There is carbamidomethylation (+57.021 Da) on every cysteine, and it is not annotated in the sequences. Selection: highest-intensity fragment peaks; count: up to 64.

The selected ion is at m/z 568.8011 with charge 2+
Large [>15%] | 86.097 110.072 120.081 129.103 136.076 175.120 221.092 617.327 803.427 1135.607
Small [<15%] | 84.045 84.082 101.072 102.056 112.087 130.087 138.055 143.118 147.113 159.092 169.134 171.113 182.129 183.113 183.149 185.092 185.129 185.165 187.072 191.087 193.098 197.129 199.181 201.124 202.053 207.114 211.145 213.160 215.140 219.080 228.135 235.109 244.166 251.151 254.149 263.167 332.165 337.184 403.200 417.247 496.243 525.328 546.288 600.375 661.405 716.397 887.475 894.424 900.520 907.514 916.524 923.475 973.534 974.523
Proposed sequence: YGLSVAELER (99%)
Modified residues: none
Precursor error: +0.3 ppm
Matched intensity: 49%
Residues the ladder does not order: L8-E9
Marked peaks: 86.10 [imm. L/I]; 136.08 [imm. Y]; 803.43 [y7]; 617.33 [y5]; 175.12 [y1]; 221.09 [b2]; 716.40 [y6]; 973.53 [y9]; 84.05 [imm. E-H2O]; 201.12 [internal LS]; 102.06 [imm. E]; 546.29 [y4]; 171.11 [internal GL]; 183.11 [internal LS-H2O]; 193.10 [a2]; 403.20 [b4-H2O]; 417.25 [y3]; 112.09 [imm. R-NH3]; 143.12 [internal GL-CO]

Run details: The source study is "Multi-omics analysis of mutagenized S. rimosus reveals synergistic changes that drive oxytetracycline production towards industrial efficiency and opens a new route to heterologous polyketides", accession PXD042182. The sample was obtained from Streptomyces rimosus subsp. rimosus. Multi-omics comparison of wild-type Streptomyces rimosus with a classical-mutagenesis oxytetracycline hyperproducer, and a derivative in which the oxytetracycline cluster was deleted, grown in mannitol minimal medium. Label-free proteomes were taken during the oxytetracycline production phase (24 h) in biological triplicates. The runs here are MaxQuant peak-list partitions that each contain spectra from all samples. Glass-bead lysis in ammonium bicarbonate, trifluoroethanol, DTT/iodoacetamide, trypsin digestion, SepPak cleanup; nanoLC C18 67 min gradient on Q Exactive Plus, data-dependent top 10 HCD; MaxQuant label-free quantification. The protease here was trypsin. These are deconvoluted peaks, so an ion of higher charge, the precursor included, can appear at its 1+ m/z.